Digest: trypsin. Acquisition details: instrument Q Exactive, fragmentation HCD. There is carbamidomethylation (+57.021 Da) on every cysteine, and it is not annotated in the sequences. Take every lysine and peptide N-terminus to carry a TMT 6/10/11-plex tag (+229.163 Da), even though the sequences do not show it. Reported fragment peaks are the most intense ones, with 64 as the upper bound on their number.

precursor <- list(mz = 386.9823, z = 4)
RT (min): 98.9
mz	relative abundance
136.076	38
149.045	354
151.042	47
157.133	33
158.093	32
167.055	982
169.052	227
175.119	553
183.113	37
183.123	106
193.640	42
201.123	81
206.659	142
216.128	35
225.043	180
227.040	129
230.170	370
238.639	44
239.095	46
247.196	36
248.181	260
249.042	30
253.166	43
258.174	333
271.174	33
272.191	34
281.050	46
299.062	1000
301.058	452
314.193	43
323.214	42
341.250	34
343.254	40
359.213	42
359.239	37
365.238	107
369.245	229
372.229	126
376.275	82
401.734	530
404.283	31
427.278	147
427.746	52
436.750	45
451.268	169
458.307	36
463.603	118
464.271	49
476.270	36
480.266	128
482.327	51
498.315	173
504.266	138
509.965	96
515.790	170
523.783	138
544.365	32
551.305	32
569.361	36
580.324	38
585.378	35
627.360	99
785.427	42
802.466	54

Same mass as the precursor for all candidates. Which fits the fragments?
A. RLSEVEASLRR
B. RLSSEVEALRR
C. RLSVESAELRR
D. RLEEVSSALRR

B
Matched b and y ions stand at 6 for A, 13 for B, 7 for C and 7 for D.

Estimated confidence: near certain, 99%
Fragment matches: y1-NH3+ at 158.093; y1+ at 175.119; b1++ at 193.640; cleaved tag at 230.170; y4++ at 258.174; y2-NH3+ at 314.193; y6++ at 372.229; b5++ at 401.734; y3-NH3+ at 427.278; y7-H2O++ at 427.746; y7++ at 436.750; b6++ at 451.268; y8++ at 480.266; b2-NH3+ at 482.327; y4-NH3+ at 498.315; b7++ at 515.790; y9++ at 523.783; b8++ at 551.305; b3-NH3+ at 569.361; y10++ at 580.324; y5-NH3+ at 627.360; b5-NH3+ at 785.427; b5+ at 802.466